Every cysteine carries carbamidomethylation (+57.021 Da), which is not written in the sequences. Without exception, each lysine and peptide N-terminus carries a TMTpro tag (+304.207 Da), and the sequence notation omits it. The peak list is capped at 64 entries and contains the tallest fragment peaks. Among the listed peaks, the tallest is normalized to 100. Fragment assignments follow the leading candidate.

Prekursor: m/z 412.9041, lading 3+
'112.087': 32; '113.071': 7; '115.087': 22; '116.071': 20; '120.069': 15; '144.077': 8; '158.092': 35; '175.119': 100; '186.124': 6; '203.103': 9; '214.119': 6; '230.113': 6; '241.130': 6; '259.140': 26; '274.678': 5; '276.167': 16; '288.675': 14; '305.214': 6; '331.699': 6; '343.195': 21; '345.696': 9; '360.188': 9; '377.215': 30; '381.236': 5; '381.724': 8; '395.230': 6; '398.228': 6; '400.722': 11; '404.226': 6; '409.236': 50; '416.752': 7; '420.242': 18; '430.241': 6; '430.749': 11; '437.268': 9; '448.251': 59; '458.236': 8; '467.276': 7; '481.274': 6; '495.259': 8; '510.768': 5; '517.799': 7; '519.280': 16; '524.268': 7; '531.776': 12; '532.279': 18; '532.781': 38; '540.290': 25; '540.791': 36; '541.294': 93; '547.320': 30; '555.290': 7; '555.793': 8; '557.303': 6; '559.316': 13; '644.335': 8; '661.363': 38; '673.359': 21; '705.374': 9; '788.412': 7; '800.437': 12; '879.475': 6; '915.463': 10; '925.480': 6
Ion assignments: [(175.119, "y1"), (276.167, "y2"), (377.215, "y3"), (448.251, "y4"), (547.320, "y5"), (661.363, "y6"), (409.236, "y7++"), (420.242, "b1"), (288.675, "b2++"), (345.696, "b3++"), (395.230, "b4++"), (430.749, "b5++"), (481.274, "b6++"), (158.092, "y1-NH3"), (259.140, "y2-NH3"), (360.188, "y3-NH3"), (430.241, "y4-H2O"), (644.335, "y6-NH3"), (800.437, "y7-NH3"), (400.722, "y7-NH3++"), (559.316, "b2-NH3"), (673.359, "b3-NH3"), (186.124, "internal-NV-CO"), (203.103, "internal-TT"), (214.119, "internal-NV"), (112.087, "immonium R-NH3"), (305.214, "cleaved tag")]
Peptide call: DRNVATTR
Match confidence: 99%
Competing matches: none
Modified residues: only the fixed ones | Chemical formula: C44[13C]7H90N16[15N]2O17 | Theoretical neutral mass: 1235.6907 Da | Explained intensity: 54% | Cleavages seen: 7 of 7 | From protein: Glycogen phosphorylase, liver form (PYGL, P06737) | Location: 43-50 | Organism: Homo sapiens | Precursor neutral mass: 1235.690 Da | Order not shown by the fragments: none

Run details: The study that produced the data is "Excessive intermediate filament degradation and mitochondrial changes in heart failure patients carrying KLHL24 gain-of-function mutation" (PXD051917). Derived from Homo sapiens. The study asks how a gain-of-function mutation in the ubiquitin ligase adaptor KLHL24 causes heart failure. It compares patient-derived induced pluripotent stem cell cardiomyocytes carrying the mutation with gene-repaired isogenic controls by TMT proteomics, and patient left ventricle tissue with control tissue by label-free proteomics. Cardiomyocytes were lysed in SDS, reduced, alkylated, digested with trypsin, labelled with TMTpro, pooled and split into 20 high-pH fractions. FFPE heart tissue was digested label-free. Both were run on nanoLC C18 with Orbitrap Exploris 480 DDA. Digestion enzyme: trypsin. Fragmentation: HCD; instrument: Orbitrap Exploris 480.